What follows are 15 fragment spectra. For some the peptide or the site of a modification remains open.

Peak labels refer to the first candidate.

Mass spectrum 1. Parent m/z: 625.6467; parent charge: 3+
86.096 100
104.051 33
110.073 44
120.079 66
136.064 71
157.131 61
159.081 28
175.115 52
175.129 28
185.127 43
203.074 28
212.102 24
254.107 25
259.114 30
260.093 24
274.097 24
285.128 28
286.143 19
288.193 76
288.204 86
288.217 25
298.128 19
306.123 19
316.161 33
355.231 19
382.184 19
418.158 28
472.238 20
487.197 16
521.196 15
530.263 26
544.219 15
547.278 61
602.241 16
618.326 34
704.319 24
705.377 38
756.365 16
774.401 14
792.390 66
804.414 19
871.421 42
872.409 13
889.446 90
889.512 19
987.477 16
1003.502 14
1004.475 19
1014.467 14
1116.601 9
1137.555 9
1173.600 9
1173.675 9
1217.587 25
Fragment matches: 288.20 is y2, 547.28 is y5, 618.33 is y6, 792.39 is y8, 889.45 is y9, 1003.50 is y10, 1173.60 is y12, 185.13 is b2, 530.26 is y5-NH3, 871.42 is y9-H2O, 872.41 is y9-NH3, 157.13 is a2, 286.14 is internal DLG, 86.10 is Imm-L/I, 104.05 is Imm-M
Putative peptide: AIMASDLGLNPSSAGSDIR (confidence 90%)
Residues the ladder does not order: A1-I2, M3-L7, G8-L9, G15-D17, I18-R19

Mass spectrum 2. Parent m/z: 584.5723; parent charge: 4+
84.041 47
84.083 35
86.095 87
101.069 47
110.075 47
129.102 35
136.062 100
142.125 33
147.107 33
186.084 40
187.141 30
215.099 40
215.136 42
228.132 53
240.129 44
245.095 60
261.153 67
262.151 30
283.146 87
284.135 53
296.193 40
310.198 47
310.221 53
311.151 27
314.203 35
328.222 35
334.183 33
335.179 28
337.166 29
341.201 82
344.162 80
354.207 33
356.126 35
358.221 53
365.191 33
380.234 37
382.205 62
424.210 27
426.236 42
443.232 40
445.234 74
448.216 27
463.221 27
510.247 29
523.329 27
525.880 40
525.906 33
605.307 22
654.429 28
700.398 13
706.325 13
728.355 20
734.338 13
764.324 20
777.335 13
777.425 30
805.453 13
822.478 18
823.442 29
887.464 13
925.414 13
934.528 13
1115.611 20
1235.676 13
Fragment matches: 261.15 is y2, 445.23 is y4, 887.46 is y8, 215.14 is b2, 328.22 is b3, 654.43 is b6, 129.10 is y1-H2O, 187.14 is a2, 86.10 is Imm-L/I, 101.07 is Imm-Q
Putative peptide: LTLVQVVDAPGQVQPM[Oxidation]VVSPNK (confidence 90%)
Protein match: 6-phosphogluconolactonase (pgl, A6T6J6)
Taxon: Klebsiella pneumoniae
Residues the ladder does not order: L1-T2, V4-V6, V7-Q14, P15-V18, S19-P20, N21-K22

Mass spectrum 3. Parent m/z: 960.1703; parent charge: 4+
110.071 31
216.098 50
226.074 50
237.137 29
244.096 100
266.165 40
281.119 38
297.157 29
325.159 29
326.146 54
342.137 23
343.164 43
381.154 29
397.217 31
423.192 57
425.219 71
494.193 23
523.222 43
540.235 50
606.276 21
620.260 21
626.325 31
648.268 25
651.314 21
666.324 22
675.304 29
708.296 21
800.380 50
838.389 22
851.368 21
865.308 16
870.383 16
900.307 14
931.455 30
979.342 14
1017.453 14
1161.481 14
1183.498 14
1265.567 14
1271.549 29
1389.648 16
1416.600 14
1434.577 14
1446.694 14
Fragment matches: 626.33 is y5, 800.38 is y7, 244.10 is b2, 343.16 is b3, 838.39 is b8, 1271.55 is y11-NH3, 1434.58 is y28-NH3++, 216.10 is a2, 326.15 is internal PNN, 110.07 is Imm-H
Putative peptide: ENVAPNNVDNSQINSGSGGTTGSTM[Oxidation]TQDNMSSNEVHK (confidence 40%); ENVAPNNVDNSQINSGSGGTTGSTMTQDNM[Oxidation]SSNEVHK (confidence 20%)

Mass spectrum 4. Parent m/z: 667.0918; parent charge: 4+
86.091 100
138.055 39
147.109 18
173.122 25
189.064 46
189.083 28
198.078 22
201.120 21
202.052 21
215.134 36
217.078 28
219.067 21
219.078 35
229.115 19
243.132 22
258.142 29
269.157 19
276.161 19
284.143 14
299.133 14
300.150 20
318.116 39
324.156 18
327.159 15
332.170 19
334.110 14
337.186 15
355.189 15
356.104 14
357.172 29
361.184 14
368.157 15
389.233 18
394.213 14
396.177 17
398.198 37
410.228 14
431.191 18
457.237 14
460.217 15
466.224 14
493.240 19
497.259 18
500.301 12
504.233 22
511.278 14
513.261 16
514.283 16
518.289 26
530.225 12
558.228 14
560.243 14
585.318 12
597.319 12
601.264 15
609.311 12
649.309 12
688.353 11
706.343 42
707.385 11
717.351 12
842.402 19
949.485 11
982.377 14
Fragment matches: 276.16 is y2, 389.23 is y3, 518.29 is y4, 706.34 is y6, 219.08 is b2, 332.17 is b3, 460.22 is b4, 258.14 is y2-H2O, 466.22 is y8-NH3++, 558.23 is b5-NH3, 842.40 is b8-H2O
Putative peptide: AM[Oxidation]LQDIATLTGGTVISEEIGMELEK (confidence 90%)
Residues the ladder does not order: A1-M2, D5-I19, G20-M21, E24-K25

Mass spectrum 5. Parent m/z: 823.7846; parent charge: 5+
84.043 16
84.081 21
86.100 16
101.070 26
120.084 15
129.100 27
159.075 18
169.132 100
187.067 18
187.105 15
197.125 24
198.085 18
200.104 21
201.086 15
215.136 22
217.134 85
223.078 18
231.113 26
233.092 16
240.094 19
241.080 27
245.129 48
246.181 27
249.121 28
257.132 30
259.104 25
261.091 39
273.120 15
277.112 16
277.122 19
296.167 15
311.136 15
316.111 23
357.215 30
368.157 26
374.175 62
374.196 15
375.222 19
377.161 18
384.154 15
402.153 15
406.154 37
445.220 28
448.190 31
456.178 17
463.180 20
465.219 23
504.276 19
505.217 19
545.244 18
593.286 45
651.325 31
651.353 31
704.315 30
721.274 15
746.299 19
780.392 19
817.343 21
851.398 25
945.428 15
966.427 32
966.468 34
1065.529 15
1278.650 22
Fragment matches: 246.18 is y2, 375.22 is y3, 504.28 is y4, 651.33 is y5, 780.39 is y6, 851.40 is y7, 966.43 is y8, 1065.53 is y9, 245.13 is b2, 374.18 is b3, 1278.65 is b11, 357.22 is y3-H2O, 217.13 is a2, 273.12 is internal ASN, 316.11 is internal DAE, 463.18 is internal DAEF, 465.22 is internal QQHA, 84.04 is Imm-E-H2O, 84.08 is Imm-K-NH3, 101.07 is Imm-Q
Putative peptide: LMEIAQQQHAQQQAGSADAQASNAKDDDVVDAEFEEVK (confidence 90%)
Protein match: Chaperone protein DnaK (dnaK, A6T4F4)
Taxon: Klebsiella pneumoniae
Residues the ladder does not order: L1-M2, I4-Q11, Q12-V29, V37-K38

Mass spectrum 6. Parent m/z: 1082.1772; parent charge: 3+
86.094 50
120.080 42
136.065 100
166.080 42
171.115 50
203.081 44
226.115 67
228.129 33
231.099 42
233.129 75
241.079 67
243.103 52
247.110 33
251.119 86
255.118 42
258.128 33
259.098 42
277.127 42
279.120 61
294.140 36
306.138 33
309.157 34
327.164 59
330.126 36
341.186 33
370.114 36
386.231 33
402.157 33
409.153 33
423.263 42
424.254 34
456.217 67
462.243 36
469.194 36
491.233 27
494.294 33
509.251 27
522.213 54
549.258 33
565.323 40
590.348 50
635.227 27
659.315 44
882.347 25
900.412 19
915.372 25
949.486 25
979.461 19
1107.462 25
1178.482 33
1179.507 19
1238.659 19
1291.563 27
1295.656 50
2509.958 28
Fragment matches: 423.26 is y3, 494.29 is y4, 565.32 is y5, 279.12 is b2, 1178.48 is b10, 1291.56 is b11, 251.12 is a2, 86.09 is Imm-L/I, 120.08 is Imm-F
Putative peptide: MFEEDPQTEAIVM[Oxidation]IGEIGGSAEEEAAAYIK (confidence 60%)

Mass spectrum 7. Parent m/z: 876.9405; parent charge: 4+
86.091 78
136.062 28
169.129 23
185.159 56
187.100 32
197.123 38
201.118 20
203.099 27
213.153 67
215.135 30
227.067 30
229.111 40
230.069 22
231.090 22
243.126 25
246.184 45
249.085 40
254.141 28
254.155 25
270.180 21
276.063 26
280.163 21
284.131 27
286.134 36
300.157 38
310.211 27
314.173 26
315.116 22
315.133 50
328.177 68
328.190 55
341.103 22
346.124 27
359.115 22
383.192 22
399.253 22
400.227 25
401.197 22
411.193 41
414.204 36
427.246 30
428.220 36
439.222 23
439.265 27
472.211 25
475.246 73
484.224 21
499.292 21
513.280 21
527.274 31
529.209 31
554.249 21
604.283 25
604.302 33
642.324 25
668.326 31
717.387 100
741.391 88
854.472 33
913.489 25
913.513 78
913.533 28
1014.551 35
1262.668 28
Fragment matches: 246.18 is y2, 475.25 is y5, 604.30 is y6, 717.39 is y7, 913.49 is y9, 1014.55 is y10, 1262.67 is y12, 328.19 is b3, 741.39 is b7, 854.47 is b8, 400.23 is y4-H2O, 300.16 is internal LEG, 314.17 is internal VDV, 315.13 is internal AQD, 414.20 is internal DVAQ, 428.22 is internal AQDL
Putative peptide: LVDVAQDLVVTEDDC[Carbamidomethyl]GTLEGITM[Oxidation]TPVIEGGDVK (confidence 90%)
Protein match: DNA-directed RNA polymerase subunit beta' (rpoC, A6TGP1)
Taxon: Klebsiella pneumoniae
Residues the ladder does not order: L1-D3, V4-D7, V9-I21, T22-M23, P25-V26, G29-D31, V32-K33

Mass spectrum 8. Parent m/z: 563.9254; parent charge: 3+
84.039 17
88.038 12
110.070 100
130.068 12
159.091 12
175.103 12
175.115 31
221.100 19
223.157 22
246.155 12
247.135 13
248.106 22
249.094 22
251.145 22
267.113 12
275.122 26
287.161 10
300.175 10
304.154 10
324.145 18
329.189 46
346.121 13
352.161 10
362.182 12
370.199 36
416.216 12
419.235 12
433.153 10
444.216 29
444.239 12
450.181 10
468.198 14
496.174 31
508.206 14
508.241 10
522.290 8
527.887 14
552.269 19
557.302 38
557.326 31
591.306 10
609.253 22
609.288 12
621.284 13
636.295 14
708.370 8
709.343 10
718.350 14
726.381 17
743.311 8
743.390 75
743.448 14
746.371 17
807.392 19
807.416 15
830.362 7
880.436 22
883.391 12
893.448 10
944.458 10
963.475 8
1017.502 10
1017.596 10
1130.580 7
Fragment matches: 246.16 is y2, 807.39 is y6, 944.46 is y7, 496.17 is b4, 609.25 is b5, 883.39 is b7, 557.30 is y5-CH4SO, 743.39 is y6-CH4SO, 1017.50 is y8-CH4SO, 88.04 is a1, 110.07 is Imm-H, 159.09 is Imm-W
Putative peptide: DDQHLHHWLDM[Oxidation]AR (confidence 90%)
Protein match: Urocanate hydratase (hutU, A6T6L0)
Taxon: Klebsiella pneumoniae
Residues the ladder does not order: D1-H4, W8-M11, A12-R13

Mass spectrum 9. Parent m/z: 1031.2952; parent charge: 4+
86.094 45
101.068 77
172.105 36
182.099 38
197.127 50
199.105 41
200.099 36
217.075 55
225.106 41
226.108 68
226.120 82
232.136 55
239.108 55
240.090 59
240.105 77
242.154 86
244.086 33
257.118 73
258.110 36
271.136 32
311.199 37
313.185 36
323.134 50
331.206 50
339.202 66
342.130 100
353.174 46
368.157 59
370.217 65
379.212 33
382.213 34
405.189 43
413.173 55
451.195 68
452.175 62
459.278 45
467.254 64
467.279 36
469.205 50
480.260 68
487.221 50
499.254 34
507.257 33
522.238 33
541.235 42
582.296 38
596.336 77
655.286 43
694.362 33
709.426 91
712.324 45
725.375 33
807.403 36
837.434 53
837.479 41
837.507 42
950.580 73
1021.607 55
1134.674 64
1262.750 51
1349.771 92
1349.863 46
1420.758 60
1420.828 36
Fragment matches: 232.14 is y2, 331.21 is y3, 596.34 is y5, 837.48 is y7, 1021.61 is y9, 1134.67 is y10, 1262.75 is y11, 1349.77 is y12, 1420.83 is y13, 200.10 is b2, 271.14 is b3, 487.22 is b5, 712.32 is b7, 368.16 is b4-H2O, 469.21 is b5-H2O, 807.40 is b8-H2O, 172.11 is a2, 258.11 is internal AAD, 339.20 is internal PQI, 342.13 is internal PED, 379.21 is internal QLH, 86.09 is Imm-L/I
Putative peptide: QAADTPQIQQLQQQVEQNPEDAQLASQLALQLHQVGR (confidence 90%)
Protein match: Thioredoxin domain-containing protein EC-YbbN (ybbN, A0A332AAY8)
Taxon: Klebsiella pneumoniae
Residues the ladder does not order: Q1-A2, D4-T5, P6-Q7, I8-L24, A29-L30, Q31-L32, H33-Q34, G36-R37

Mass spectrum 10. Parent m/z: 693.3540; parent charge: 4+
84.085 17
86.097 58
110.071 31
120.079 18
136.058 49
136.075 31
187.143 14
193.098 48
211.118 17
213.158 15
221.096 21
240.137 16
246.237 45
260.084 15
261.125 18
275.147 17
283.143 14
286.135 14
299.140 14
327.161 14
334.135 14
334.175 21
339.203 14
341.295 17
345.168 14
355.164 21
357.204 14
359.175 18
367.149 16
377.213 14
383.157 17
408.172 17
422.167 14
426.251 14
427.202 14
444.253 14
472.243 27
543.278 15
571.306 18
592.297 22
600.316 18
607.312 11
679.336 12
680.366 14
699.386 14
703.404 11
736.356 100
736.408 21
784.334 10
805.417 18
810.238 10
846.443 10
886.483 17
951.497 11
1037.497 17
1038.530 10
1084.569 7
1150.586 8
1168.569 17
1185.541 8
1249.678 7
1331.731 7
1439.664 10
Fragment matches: 377.21 is y3, 592.30 is y5, 679.34 is y6, 736.36 is y7, 1168.57 is y11, 1439.66 is y14, 221.10 is b2, 334.18 is b3, 805.42 is b8, 1331.73 is b13, 886.48 is b9-H2O, 193.10 is a2, 86.10 is Imm-L/I, 136.08 is Imm-Y
Putative peptide: GYLVSGDLVVVTQGDVMSTIGSTNTTR (confidence 90%)
Residues the ladder does not order: G1-Y2, V4-L8, V9-Q13, G14-V16, M17-I20, T23-N24, T25-R27

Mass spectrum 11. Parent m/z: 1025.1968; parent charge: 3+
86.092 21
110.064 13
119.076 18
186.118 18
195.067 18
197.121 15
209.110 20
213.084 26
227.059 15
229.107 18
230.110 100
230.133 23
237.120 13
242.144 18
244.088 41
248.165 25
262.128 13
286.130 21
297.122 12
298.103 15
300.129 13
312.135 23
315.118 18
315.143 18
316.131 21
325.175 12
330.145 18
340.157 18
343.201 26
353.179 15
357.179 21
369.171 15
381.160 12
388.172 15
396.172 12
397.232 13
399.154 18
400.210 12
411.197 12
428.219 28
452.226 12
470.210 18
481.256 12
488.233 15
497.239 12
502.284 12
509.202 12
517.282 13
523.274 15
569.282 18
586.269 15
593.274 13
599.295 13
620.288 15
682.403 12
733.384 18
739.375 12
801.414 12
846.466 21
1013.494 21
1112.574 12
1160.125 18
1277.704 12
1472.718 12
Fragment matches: 248.17 is y2, 620.29 is y5, 733.38 is y6, 846.47 is y7, 1277.70 is y11, 230.11 is b2, 343.20 is b3, 488.23 is y4-H2O, 213.08 is b2-NH3, 739.38 is b7-NH3, 357.18 is internal LQD, 428.22 is internal LQDA
Putative peptide: TQLQDAVPMTLGQEFHAFNVLLNEETK (confidence 60%)

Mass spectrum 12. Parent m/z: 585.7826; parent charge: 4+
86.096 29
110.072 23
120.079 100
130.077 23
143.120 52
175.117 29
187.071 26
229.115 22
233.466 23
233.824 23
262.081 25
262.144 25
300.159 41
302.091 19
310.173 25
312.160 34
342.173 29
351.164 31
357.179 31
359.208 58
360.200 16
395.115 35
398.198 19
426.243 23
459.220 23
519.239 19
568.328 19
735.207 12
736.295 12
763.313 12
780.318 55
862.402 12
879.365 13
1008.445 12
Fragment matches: 175.12 is y1, 359.21 is y3, 519.24 is y4, 780.32 is y6, 879.37 is y7, 1008.45 is y8, 300.16 is b3, 357.18 is b4, 342.17 is y3-NH3, 143.12 is a2, 187.07 is internal EG, 86.10 is Imm-L/I, 120.08 is Imm-F
Putative peptide: AVEGLVLGFFNQGEVC[Carbamidomethyl]TC[Carbamidomethyl]PSR (confidence 90%)
Residues the ladder does not order: A1-E3, L5-G13, C16-T17, P19-S20

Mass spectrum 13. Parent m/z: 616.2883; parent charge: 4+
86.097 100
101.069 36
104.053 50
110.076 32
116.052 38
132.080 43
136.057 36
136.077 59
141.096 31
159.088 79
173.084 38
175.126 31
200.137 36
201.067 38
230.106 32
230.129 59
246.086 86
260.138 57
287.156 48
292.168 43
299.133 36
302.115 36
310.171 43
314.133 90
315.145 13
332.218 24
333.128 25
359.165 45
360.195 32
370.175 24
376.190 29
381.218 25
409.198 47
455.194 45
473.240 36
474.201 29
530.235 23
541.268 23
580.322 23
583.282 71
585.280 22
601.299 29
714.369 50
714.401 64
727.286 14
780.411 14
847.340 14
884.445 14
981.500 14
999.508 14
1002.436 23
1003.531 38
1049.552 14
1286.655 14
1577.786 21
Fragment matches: 310.17 is y2, 473.24 is y3, 601.30 is y4, 714.37 is y5, 999.51 is y8, 1286.66 is y10, 474.20 is b4, 981.50 is y8-H2O, 455.19 is internal QYY, 86.10 is Imm-L/I, 104.05 is Imm-M, 136.08 is Imm-Y
Putative peptide: MNIDTDTQWATWDGILQYYK (confidence 90%)
Residues the ladder does not order: M1-D4, T5-A10, T11-W12, D13-I15, Y19-K20

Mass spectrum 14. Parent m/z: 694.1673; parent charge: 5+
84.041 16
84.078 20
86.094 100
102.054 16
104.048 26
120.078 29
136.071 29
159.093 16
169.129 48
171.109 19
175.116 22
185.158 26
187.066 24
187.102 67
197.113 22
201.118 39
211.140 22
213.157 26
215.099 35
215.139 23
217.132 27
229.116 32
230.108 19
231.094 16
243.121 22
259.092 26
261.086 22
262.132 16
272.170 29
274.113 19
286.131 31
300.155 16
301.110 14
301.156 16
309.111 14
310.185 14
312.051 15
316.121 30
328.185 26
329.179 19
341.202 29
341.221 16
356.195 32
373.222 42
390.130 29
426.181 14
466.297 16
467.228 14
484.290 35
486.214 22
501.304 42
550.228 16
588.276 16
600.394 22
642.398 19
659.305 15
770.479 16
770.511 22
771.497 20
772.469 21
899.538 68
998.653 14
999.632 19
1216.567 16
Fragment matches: 600.39 is y5, 770.48 is y7, 899.54 is y8, 215.10 is b2, 328.19 is b3, 588.28 is b5, 484.29 is y4-NH3, 86.09 is Imm-L/I, 102.05 is Imm-E
Putative peptide: DVLMEEIIANYHANTQDAEVVLVEGLVPTRK (confidence 60%)

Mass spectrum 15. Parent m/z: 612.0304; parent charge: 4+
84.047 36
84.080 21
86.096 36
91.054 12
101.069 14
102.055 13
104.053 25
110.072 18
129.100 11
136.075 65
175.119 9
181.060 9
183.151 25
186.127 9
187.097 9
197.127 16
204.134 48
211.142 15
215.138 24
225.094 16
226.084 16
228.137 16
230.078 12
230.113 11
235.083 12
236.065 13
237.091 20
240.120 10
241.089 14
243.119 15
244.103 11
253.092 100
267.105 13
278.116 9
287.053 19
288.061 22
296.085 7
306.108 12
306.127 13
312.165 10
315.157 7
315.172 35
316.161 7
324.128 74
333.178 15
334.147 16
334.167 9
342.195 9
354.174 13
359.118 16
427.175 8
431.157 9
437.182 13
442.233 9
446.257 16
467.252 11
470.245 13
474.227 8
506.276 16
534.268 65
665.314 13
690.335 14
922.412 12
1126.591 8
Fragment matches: 204.13 is y2, 333.18 is y3, 446.26 is y4, 690.34 is y6, 253.09 is b2, 324.13 is b3, 534.27 is b5, 665.31 is b6, 922.41 is b8, 315.17 is y3-H2O, 235.08 is b2-H2O, 225.09 is a2, 506.28 is a5, 228.14 is internal IN, 230.08 is internal ND, 278.12 is internal YN, 359.12 is internal NDE, 470.25 is internal PLMQ, 84.08 is Imm-K-NH3, 86.10 is Imm-L/I, 102.06 is Imm-E, 104.05 is Imm-M, 110.07 is Imm-H, 136.08 is Imm-Y
Putative peptide: DHAPLMQEINQSGGYNDEIEGK (confidence 90%)
Protein match: ATP synthase subunit alpha (atpA, A6TG38)
Taxon: Klebsiella pneumoniae
Residues the ladder does not order: D1-H2, P4-L5, Q7-E8, I9-N16, D17-E18, G21-K22

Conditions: Species: Klebsiella pneumoniae. Phosphoproteomics of bacteria using a phosphopeptide enrichment protocol designed to identify over 1000 phosphopeptides from a single bacterial sample, used to define serine/threonine phosphorylation motifs. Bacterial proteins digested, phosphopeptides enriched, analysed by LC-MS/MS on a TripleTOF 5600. Proteins were cut into peptides with trypsin. These spectra were measured on TripleTOF 5600.